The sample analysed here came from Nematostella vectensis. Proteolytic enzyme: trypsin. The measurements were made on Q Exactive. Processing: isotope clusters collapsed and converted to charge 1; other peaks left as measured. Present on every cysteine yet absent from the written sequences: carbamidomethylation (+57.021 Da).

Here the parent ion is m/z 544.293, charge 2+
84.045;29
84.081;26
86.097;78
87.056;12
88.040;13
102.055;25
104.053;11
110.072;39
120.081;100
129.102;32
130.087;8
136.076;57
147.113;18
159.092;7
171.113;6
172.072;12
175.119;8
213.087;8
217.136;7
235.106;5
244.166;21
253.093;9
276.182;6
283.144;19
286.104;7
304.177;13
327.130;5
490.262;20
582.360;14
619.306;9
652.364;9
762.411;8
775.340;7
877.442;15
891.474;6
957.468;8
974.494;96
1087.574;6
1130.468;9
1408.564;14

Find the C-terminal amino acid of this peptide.
K, lysine.

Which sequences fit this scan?
IPDNLQYPK (confidence 99%)

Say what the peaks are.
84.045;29 immonium Q-17
84.081;26 immonium K-17
86.097;78 immonium L/I
87.056;12 immonium N
88.040;13 immonium D
102.055;25 unknown
104.053;11 unknown
110.072;39 unknown
120.081;100 unknown
129.102;32 y1-18
130.087;8 y1-17
136.076;57 immonium Y
147.113;18 y1
159.092;7 unknown
171.113;6 unknown
172.072;12 unknown
175.119;8 unknown
213.087;8 unknown
217.136;7 unknown
235.106;5 unknown
244.166;21 y2
253.093;9 unknown
276.182;6 unknown
283.144;19 unknown
286.104;7 unknown
304.177;13 unknown
327.130;5 PDN internal
490.262;20 unknown
582.360;14 unknown
619.306;9 unknown
652.364;9 unknown
762.411;8 y6
775.340;7 unknown
877.442;15 y7
891.474;6 unknown
957.468;8 y8-17
974.494;96 y8
1087.574;6 precursor
1130.468;9 unknown
1408.564;14 unknown

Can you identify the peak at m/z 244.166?
m/z 244.166 = y2; the last 2 residues (PK), charge 1+.

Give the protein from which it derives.
Xaa-Pro dipeptidyl-peptidase C-terminal domain-containing protein (NEMVEDRAFT_v1g136834, A7SXL0), residues 56 to 64.

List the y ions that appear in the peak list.
y1, y2, y6, y7 and y8.

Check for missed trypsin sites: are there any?
No.